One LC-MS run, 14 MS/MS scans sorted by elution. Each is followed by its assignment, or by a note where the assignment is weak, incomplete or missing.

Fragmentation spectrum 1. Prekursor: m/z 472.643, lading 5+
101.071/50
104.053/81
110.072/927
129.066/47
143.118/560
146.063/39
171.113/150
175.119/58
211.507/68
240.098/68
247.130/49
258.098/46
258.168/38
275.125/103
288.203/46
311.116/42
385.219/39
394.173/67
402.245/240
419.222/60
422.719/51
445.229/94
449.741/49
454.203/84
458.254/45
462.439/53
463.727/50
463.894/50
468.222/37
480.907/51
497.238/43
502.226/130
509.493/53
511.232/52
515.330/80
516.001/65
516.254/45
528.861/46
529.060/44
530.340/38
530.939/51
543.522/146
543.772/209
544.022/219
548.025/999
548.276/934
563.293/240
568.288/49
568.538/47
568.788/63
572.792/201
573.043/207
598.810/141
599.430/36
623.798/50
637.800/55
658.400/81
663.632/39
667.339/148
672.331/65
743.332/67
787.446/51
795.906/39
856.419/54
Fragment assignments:
immonium Q	101.071
immonium H	110.072
a2	143.118
b2	171.113
y6-H2O^2+	385.219
y11^3+	445.229
y7-NH3^2+	449.741
y7^2+	458.254
int SREE	502.226
y4	530.340
y14^3+	530.939
y15^3+	563.293
y10^2+	598.810
y5	658.400
y11^2+	667.339
b6	672.331
y6	787.446
y14^2+	795.906
Likeliest peptide: AVSREEPGSLHSGHQEQLNRK, 0.90
Observed mass: 2358.179 Da

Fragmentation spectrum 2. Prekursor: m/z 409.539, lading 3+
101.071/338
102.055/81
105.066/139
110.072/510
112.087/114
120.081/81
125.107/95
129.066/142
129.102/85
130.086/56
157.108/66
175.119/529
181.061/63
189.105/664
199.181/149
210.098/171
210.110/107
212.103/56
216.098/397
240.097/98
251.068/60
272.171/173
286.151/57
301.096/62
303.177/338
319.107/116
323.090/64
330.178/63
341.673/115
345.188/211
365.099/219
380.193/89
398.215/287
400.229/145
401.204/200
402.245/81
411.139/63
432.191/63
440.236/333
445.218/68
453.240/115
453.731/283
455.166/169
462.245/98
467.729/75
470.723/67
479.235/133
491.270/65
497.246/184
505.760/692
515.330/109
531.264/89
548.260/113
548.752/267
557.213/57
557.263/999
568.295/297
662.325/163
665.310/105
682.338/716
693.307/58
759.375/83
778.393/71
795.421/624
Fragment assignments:
immonium Q	101.071
a1	102.055
immonium H	110.072
immonium R-NH3	112.087
y1-H2O	157.108
y1	175.119
y2-NH3	286.151
y2	303.177
y3	440.236
y4	568.295
Likeliest peptide: ESSQ(deam)LLQHQR, 0.65; alternatively ESSQLLQHQR as its M+1 isotope, 0.15
Observed mass: 1225.595 Da

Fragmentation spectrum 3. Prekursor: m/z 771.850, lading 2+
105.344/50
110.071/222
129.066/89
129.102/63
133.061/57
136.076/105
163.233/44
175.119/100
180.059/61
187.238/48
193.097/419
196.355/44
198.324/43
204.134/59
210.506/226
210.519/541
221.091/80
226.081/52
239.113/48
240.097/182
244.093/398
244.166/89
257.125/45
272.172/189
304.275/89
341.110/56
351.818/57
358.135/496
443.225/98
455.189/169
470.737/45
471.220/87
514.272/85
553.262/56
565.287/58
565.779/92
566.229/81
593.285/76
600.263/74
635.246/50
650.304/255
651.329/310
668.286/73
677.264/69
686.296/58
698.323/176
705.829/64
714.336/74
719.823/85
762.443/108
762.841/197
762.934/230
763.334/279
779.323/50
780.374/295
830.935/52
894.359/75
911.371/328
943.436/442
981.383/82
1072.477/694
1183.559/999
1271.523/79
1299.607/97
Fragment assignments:
immonium H	110.071
immonium Y	136.076
y1	175.119
b2-H2O	226.081
b2	244.093
y2	272.172
b3-NH3	341.110
b3	358.135
a4	443.225
b4	471.220
y4	514.272
y9^2+	593.285
b5	600.263
y10^2+	650.304
y5	651.329
y11-NH3^2+	705.829
y11^2+	714.336
prec-H2O^2+	762.841
y6	780.374
y7	943.436
y8	1072.477
b10	1271.523
y10	1299.607
Likeliest peptide: DQNIEYEHQNPR, 0.99
Observed mass: 1541.685 Da

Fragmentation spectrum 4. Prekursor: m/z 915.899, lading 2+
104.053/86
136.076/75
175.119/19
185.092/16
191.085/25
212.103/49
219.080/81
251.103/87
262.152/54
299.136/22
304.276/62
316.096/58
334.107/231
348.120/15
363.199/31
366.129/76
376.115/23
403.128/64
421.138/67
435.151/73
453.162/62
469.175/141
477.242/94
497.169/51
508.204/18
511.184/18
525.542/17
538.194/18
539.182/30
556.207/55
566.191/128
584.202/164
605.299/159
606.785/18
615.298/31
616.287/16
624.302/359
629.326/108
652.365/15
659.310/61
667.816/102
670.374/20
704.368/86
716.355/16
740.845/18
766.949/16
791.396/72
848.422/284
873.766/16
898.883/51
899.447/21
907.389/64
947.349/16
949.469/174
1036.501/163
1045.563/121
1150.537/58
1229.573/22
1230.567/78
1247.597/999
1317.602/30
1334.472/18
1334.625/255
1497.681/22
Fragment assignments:
immonium M	104.053
immonium Y	136.076
y1	175.119
int SP	185.092
a2	191.085
int PN	212.103
b2	219.080
int YS	251.103
y2	262.152
int SPN	299.136
b3-H2O	316.096
b3	334.107
int SDY-H2O	348.120
y3	363.199
int SDY	366.129
int SDYS	453.162
a4	469.175
y4	477.242
b4	497.169
a5	556.207
b5-H2O	566.191
b5	584.202
y5	605.299
y12-H2O^2+	615.298
y12^2+	624.302
y13-NH3^2+	659.310
y13^2+	667.816
y6	704.368
y7	791.396
y8	848.422
prec-NH3^2+	907.389
y9	949.469
y10	1036.501
y11	1150.537
y12-NH3	1230.567
y12	1247.597
y13-NH3	1317.602
y13	1334.625
y14	1497.681
Likeliest peptide: MSDYSPNSTGSVQNTSR, 0.99
Observed mass: 1829.783 Da

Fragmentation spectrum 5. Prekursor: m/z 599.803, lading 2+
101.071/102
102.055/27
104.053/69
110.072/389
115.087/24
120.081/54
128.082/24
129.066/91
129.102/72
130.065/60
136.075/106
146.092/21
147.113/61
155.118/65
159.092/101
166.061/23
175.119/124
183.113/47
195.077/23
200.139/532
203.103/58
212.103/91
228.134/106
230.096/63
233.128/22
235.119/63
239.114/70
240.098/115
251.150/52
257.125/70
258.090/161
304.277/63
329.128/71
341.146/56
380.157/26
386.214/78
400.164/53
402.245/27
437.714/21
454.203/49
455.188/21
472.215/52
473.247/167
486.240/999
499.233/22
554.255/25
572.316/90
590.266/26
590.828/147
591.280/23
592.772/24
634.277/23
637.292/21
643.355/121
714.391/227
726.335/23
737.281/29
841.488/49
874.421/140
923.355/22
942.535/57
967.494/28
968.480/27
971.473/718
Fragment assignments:
y1	175.119
a2	200.139
int PN	212.103
b2	228.134
int PC(cam)-CO	230.096
int PC(cam)	258.090
int PC(cam)A	329.128
y3	386.214
int PC(cam)AA	400.164
y8^2+	437.714
y4	473.247
y9^2+	486.240
int PC(cam)AAV	499.233
y5	572.316
y6	643.355
y7	714.391
y8	874.421
y9	971.473
Likeliest peptide: NIPC(cam)AAVSPNR, 0.99
Observed mass: 1197.591 Da

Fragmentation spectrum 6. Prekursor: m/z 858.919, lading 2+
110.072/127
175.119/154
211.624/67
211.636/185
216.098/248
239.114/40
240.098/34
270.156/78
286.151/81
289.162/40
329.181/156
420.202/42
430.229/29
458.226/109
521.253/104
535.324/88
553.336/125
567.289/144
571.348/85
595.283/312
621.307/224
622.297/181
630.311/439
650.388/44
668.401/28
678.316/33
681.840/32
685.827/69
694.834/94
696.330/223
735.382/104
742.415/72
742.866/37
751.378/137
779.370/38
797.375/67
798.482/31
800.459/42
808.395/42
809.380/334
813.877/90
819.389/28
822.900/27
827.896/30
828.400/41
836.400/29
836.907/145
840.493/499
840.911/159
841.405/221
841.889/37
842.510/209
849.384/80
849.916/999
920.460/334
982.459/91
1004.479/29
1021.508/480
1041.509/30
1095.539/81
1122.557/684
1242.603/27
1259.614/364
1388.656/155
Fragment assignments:
immonium H	110.072
y1	175.119
b2	216.098
int HT	239.114
y2	289.162
b3	329.181
y3	420.202
a4	430.229
b4	458.226
y4	521.253
a5	567.289
b5	595.283
y11-H2O^2+	621.307
y5	622.297
y11^2+	630.311
b6-H2O	678.316
y12-H2O^2+	685.827
y12^2+	694.834
b6	696.330
y6	735.382
y13-NH3^2+	742.866
y13^2+	751.378
b7-H2O	779.370
b7	797.375
y14^2+	808.395
prec-H2O^2+	849.916
y8	920.460
b9	982.459
y9-NH3	1004.479
y9	1021.508
b10	1095.539
y10	1122.557
y11	1259.614
y12	1388.656
Likeliest peptide: TNLEHTTGQLTTMNR, 0.99
Observed mass: 1715.823 Da

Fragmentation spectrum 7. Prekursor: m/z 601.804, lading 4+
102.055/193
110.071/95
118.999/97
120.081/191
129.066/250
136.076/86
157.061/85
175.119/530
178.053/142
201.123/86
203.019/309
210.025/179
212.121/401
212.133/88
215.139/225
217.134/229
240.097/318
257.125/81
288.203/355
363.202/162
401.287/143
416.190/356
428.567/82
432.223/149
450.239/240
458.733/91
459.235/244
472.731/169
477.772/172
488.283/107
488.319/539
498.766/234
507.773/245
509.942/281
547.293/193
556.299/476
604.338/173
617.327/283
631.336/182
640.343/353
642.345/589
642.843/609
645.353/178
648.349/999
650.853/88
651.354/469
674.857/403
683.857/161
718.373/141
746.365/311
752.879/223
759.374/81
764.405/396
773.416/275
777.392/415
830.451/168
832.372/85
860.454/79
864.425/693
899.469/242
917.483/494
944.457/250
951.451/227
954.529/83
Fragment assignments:
a1	102.055
immonium H	110.071
y1	175.119
int SL	201.123
a2	215.139
y2	288.203
int PPPA	363.202
y3	401.287
b8-H2O^2+	450.239
y4	488.319
b9-H2O^2+	498.766
b9^2+	507.773
b10-H2O^2+	547.293
b10^2+	556.299
b12-H2O^2+	631.336
b12^2+	640.343
y5	648.349
b13-H2O^2+	674.857
b13^2+	683.857
b14-H2O^2+	718.373
y6-H2O	759.374
y6	777.392
b7	830.451
y7	864.425
b8-H2O	899.469
b8	917.483
y8	951.451
Likeliest peptide: ELLTHHVSPPPASSSSEC(cam)SLIR, 0.99
Observed mass: 2403.187 Da

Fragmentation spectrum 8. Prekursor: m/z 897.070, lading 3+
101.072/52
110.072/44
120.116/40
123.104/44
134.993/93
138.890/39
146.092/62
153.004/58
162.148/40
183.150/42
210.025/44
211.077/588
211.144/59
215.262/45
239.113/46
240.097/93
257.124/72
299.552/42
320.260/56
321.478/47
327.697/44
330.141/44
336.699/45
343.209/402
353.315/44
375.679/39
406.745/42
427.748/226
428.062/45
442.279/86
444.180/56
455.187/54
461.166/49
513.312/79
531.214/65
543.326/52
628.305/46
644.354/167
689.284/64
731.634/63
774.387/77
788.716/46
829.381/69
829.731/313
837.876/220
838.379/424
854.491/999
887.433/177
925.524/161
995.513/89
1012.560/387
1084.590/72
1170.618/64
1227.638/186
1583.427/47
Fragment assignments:
immonium Q	101.072
int PL-CO	183.150
int PL	211.144
b3	330.141
y3	343.209
y8^2+	427.748
y4	442.279
b4	444.180
y5	513.312
b5	531.214
y6	644.354
b7	689.284
y8	854.491
y9	925.524
y10	1012.560
y12	1170.618
y13	1227.638
Likeliest peptide: SNQNSSAGDNDADGQGSASAPLMAVPAR as its M+1 isotope, 0.85
Observed mass: 2688.188 Da (M+1 peak)

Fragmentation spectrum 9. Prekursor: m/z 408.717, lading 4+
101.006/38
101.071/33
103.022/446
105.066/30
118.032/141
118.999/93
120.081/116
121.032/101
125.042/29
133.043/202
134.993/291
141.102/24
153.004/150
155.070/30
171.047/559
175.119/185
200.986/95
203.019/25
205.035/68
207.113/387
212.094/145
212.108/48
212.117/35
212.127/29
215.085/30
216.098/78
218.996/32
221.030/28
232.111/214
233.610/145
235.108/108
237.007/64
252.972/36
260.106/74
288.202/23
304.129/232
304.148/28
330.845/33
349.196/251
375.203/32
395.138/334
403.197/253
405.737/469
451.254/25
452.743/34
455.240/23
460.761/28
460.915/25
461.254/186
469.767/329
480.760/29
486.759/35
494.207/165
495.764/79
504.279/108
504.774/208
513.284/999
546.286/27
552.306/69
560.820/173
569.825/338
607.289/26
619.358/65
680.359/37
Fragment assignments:
immonium Q	101.071
immonium F	120.081
immonium C(cam)	133.043
y1	175.119
a2	207.113
int SQ	216.098
int C(cam)V-CO	232.111
b2	235.108
int C(cam)V	260.106
y5^2+	349.196
b3	395.138
y6^2+	405.737
y3-NH3	451.254
y7-H2O^2+	460.761
y7-NH3^2+	461.254
y7^2+	469.767
b4	494.207
y8-H2O^2+	504.279
y8-NH3^2+	504.774
y8^2+	513.284
y9-H2O^2+	560.820
y9^2+	569.825
b5	607.289
y10^2+	619.358
y5-NH3	680.359
Likeliest peptide: SFC(cam)VLSQLTQHRR, 0.99
Observed mass: 1630.839 Da

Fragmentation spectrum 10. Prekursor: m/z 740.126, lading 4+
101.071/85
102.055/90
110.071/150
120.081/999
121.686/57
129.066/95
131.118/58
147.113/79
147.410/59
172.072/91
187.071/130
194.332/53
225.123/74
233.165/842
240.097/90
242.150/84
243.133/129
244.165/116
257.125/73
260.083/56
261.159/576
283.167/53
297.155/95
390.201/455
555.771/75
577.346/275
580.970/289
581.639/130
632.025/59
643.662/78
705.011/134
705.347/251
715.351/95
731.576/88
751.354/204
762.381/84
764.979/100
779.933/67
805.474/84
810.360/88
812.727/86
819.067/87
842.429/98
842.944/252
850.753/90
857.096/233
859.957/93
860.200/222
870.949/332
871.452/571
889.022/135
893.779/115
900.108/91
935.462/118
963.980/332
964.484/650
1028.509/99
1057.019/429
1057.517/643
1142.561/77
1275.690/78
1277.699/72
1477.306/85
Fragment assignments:
immonium E	102.055
immonium H	110.071
immonium F	120.081
y1	147.113
int GN	172.072
int GE	187.071
int LE-H2O	225.123
a2	233.165
int LE	243.133
y2	244.165
b2	261.159
b3	390.201
y5	577.346
y16^3+	580.970
y20^3+	705.011
y20^3+ iso1	705.347
y15^2+	842.429
y16^2+	870.949
y16^2+ iso1	871.452
y17^2+	935.462
y18^2+	963.980
y18^2+ iso1	964.484
y19^2+	1028.509
y20^2+	1057.019
y20^2+ iso1	1057.517
y11	1275.690
Likeliest peptide: FLELGNGLGEGEGPSSHPLGFHFPVHPK as its M+1 isotope, 0.75; alternatively FLELGN(deam)GLGEGEGPSSHPLGFHFPVHPK, 0.10
Observed mass: 2956.475 Da (M+1 peak)

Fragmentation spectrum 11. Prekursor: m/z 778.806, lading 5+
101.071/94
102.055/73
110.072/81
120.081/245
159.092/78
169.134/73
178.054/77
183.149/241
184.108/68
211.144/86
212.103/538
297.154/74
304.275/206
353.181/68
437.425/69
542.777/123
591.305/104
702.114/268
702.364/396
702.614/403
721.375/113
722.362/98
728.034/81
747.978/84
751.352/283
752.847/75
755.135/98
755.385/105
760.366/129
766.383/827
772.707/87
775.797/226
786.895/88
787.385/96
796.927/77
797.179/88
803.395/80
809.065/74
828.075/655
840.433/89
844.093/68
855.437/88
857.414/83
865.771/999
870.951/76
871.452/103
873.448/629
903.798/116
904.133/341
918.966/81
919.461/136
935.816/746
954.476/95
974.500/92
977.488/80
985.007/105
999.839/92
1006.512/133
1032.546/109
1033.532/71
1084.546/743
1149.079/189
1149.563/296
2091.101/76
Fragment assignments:
immonium Q	101.071
immonium E	102.055
immonium H	110.072
immonium F	120.081
int LP-CO	183.149
int PN-CO	184.108
int LP	211.144
int PN	212.103
int PPGT	353.181
b7	760.366
y19^3+	766.383
y20^3+	809.065
y21^3+	828.075
b8-H2O	855.437
y22^3+	865.771
b8	873.448
y15^2+	918.966
y8-NH3	919.461
y24^3+	935.816
b10	1084.546
y19^2+	1149.079
Likeliest peptide: FPYPPGTLPNPLLGQPPHEHEMLRHPVFGTPYPR as its M+1 isotope, 0.90
Observed mass: 3888.994 Da (M+1 peak)

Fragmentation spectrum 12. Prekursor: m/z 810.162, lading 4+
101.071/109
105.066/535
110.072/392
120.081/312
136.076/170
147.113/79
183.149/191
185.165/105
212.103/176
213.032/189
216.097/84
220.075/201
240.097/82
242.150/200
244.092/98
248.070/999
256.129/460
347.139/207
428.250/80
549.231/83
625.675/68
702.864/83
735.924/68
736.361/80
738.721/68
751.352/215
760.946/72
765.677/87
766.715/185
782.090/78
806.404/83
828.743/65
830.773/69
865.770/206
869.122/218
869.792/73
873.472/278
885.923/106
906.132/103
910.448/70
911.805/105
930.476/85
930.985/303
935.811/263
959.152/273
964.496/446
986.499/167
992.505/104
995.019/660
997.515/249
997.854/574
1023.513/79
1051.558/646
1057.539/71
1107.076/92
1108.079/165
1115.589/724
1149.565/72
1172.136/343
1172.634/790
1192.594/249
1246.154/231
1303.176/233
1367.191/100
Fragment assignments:
immonium Q	101.071
immonium F	120.081
immonium Y	136.076
y1	147.113
int EN-CO	216.097
a2	220.075
int LQ	242.150
int EN	244.092
b2	248.070
b3	347.139
y20^3+	830.773
y14^2+	873.472
y22^3+	911.805
y15^2+	930.985
y24^3+	964.496
y16-NH3^2+	986.499
y16^2+	995.019
y25^3+	997.515
y25^3+ iso1	997.854
y17^2+	1051.558
y18-NH3^2+	1107.076
y18^2+	1115.589
y19^2+	1172.136
y19^2+ iso1	1172.634
y22^2+	1367.191
Likeliest peptide: SC(cam)VSAENFLQIQDFEGLQNRPRPQYLK, 0.90
Observed mass: 3236.619 Da

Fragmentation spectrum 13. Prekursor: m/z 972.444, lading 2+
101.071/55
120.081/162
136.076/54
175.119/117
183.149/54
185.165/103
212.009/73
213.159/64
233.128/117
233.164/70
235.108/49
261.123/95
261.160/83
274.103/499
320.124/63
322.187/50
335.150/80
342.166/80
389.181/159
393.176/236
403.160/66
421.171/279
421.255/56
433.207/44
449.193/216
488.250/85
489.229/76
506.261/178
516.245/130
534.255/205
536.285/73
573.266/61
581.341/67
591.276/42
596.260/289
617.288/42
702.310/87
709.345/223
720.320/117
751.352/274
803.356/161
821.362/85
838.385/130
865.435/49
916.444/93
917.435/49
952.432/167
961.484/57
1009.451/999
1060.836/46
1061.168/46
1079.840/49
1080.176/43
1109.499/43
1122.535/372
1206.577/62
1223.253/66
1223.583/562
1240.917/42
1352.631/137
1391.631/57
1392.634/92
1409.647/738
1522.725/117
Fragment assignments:
immonium F	120.081
y1	175.119
int FL-CO	233.164
int FL	261.160
b3	274.103
int GDF	320.124
y2	335.150
a4	393.176
b4-H2O	403.160
b4	421.171
int GDFL	433.207
y3	449.193
a5	506.261
b5-H2O	516.245
b5	534.255
b6-H2O	573.266
b6	591.276
y4	596.260
b7-H2O	702.310
y5	709.345
b7	720.320
b8-H2O	803.356
b8	821.362
y6	838.385
b9-H2O	916.444
y7	952.432
y8	1009.451
y9	1122.535
y10	1223.583
y11	1352.631
y12-H2O	1391.631
y12-H2O iso1	1392.634
y12	1409.647
y13	1522.725
Likeliest peptide: TGDFLGETIGNELFNC(cam)R as its M+1 isotope, 0.90
Observed mass: 1942.873 Da (M+1 peak)

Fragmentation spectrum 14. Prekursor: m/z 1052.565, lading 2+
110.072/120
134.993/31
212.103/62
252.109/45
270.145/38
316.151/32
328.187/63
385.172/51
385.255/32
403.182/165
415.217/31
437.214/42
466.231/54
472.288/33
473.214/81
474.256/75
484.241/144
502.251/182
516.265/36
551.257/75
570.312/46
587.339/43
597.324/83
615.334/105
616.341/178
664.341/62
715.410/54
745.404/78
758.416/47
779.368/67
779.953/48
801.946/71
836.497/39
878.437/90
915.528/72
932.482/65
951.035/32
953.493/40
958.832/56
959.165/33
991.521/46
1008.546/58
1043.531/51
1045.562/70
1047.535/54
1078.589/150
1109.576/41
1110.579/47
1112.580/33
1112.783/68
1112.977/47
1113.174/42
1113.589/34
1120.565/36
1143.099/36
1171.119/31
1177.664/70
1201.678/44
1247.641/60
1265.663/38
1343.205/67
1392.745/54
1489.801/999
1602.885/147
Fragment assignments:
b3-H2O	270.145
int SLD	316.151
int LDV	328.187
b4-H2O	385.172
y3	385.255
b4	403.182
int SLDV	415.217
y4	472.288
a5	474.256
b5-H2O	484.241
b5	502.251
a6	587.339
b6-H2O	597.324
b6	615.334
y6	616.341
y7	715.410
y14^2+	745.404
y15^2+	801.946
y9	915.528
y10	1078.589
y11	1177.664
y13	1392.745
y14	1489.801
y15	1602.885
Likeliest peptide: SSLDVLPSQVYSLVGSSPLR, 0.99
Observed mass: 2103.115 Da

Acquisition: Species: Homo sapiens. U2OS cells expressing lysine-deficient tagged SUMO; SUMO conjugates purified, digested, SUMO-modified peptides enriched and analysed unfractionated and in fractions by nanoLC-MS/MS on a Q Exactive HF. Proteins were subjected to digestion with trypsin. Fragmentation technique: HCD.